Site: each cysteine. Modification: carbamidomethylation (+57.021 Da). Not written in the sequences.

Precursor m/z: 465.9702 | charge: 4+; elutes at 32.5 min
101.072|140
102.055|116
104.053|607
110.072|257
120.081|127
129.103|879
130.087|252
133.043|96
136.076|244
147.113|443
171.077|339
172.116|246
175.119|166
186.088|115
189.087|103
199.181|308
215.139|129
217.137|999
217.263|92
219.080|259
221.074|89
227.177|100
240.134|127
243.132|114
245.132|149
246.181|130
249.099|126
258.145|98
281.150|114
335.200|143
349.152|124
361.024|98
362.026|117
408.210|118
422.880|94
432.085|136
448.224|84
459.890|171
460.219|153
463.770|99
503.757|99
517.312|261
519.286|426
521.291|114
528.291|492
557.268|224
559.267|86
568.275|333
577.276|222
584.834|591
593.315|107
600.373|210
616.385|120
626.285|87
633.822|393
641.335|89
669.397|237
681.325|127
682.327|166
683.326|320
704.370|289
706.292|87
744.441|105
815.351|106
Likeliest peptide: LRDGDSTSTLEEHSEGK
Match probability: 0.60
Runners-up: anything else 0.40
Annotated peaks:
101.072|140 = ?
102.055|116 = imm(E)
104.053|607 = ?
110.072|257 = imm(H)
120.081|127 = ?
129.103|879 = y1-H2O
130.087|252 = y1-NH3
133.043|96 = ?
136.076|244 = ?
147.113|443 = y1
171.077|339 = ?
172.116|246 = ?
175.119|166 = ?
186.088|115 = ?
189.087|103 = ?
199.181|308 = ?
215.139|129 = ?
217.137|999 = ?
217.263|92 = ?
219.080|259 = ?
221.074|89 = ?
227.177|100 = ?
240.134|127 = ?
243.132|114 = ?
245.132|149 = ?
246.181|130 = ?
249.099|126 = ?
258.145|98 = ?
281.150|114 = ?
335.200|143 = ?
349.152|124 = ?
361.024|98 = ?
362.026|117 = ?
408.210|118 = ?
422.880|94 = ?
432.085|136 = ?
448.224|84 = ?
459.890|171 = ?
460.219|153 = ?
463.770|99 = ?
503.757|99 = ?
517.312|261 = ?
519.286|426 = ?
521.291|114 = ?
528.291|492 = ?
557.268|224 = b5
559.267|86 = ?
568.275|333 = ?
577.276|222 = ?
584.834|591 = ?
593.315|107 = ?
600.373|210 = ?
616.385|120 = ?
626.285|87 = b6-H2O
633.822|393 = ?
641.335|89 = ?
669.397|237 = ?
681.325|127 = ?
682.327|166 = ?
683.326|320 = ?
704.370|289 = ?
706.292|87 = ?
744.441|105 = ?
815.351|106 = y7

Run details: The sample was obtained from Homo sapiens. Sample details: material: brain tissue; clinical group: idiopathic Parkinson's disease. Digestion of the proteins employed trypsin. Instrument: Q Exactive HF; fragmentation: HCD.